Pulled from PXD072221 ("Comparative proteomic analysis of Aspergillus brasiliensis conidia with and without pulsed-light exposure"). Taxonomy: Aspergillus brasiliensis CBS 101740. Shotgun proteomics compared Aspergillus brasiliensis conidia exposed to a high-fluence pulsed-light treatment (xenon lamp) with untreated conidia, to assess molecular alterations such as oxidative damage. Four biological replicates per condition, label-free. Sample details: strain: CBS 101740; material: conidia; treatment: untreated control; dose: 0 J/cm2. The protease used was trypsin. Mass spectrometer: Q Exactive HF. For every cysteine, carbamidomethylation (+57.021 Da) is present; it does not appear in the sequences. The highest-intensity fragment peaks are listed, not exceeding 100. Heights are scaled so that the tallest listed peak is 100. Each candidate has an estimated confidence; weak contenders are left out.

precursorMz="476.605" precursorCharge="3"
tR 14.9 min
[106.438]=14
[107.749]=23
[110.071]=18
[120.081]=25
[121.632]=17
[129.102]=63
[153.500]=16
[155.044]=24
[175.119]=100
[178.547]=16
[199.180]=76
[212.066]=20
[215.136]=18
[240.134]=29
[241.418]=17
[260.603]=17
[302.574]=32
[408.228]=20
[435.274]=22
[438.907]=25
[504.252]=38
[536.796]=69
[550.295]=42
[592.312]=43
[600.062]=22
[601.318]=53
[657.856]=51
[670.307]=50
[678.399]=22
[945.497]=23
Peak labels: 175.119: y1 | 435.274: y3 | 550.295: y4 | 678.399: y5 | 408.228: y6++ | 536.796: y8++ | 601.318: y9++ | 657.856: y10++ | 438.907: y10+++ | 592.312: y9-H2O++ | 199.180: a2 | 110.071: Imm-H | 120.081: Imm-F
Assignment: LLEKEHKDFIR [99%]
Modified residues: none
Formula: C65H106N18O18
Theoretical neutral mass: 1426.7932 Da
Intensity explained: 56%
Bond coverage: 8 of 10
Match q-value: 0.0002
Protein: Peptidase M3A/M3B catalytic domain-containing protein (ASPBRDRAFT_54188, A0A1L9UL03)
Taxon: Aspergillus brasiliensis
Observed mass: 1426.793 Da
Residues the ladder does not order: K4-E5, F9-I10